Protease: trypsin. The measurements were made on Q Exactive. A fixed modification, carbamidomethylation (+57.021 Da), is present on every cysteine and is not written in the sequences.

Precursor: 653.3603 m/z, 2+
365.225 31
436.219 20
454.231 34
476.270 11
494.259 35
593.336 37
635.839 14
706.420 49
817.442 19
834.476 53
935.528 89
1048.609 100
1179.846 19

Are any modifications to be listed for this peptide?
No, none to report.

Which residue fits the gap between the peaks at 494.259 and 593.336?
The gap is 99.077, which matches valine (V), residue mass 99.068.

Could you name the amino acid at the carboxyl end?
Lysine, i.e. K.

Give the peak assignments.
365.225 -> y3 +FAK, 494.259 -> y4 +E, 593.336 -> y5 +V, 706.420 -> y6 +L, 834.476 -> y7 +Q, 935.528 -> y8 +T, 1048.609 -> y9 +L, 817.442 -> y7-NH3, 454.231 -> b4-H2O

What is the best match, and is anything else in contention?
EQLTQLVEFAK (99%)

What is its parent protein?
LL-diaminopimelate aminotransferase, chloroplastic (DAP, Q93ZN9), residues 253 to 263.

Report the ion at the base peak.
The ion at m/z 1048.609 is y9, corresponding to the last 9 residues (LTQLVEFAK), charge 1+.